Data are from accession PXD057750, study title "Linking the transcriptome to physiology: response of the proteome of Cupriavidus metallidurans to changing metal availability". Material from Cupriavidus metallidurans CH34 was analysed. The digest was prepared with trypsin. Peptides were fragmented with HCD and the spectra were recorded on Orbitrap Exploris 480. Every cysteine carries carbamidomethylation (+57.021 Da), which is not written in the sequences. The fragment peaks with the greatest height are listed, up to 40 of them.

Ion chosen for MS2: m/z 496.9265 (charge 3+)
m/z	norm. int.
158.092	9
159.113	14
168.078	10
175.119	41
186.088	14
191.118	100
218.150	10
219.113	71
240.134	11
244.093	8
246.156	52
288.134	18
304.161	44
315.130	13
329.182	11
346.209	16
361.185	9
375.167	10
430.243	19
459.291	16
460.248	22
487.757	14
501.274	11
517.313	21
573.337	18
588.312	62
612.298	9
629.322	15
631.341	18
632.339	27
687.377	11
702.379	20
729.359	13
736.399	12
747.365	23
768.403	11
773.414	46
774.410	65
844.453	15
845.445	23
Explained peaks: 158.092 y1-NH3, 175.119 y1, 240.134 b2-H2O, 487.757 y8++, 517.313 y4, 612.298 b6-NH3, 629.322 b6, 632.339 y5, 729.359 y6-H2O, 747.365 y6
Ranked matches: {"KEVTGNLDDTQLR": "confident, 99%"}
Modified residues: none
Chemical formula: C61H105N19O24
Intensity explained: 19%
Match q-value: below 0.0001
From protein: RNA-binding transcription accessory protein (yhgF, Q1LP08)
Species: Cupriavidus metallidurans
Likely also present: FAANELQAK/2 at m/z 496.26, with 218.150 y2, 219.113 b2, 346.209 y3, 459.291 y4, 702.379 y6, 773.414 y7, 844.453 y8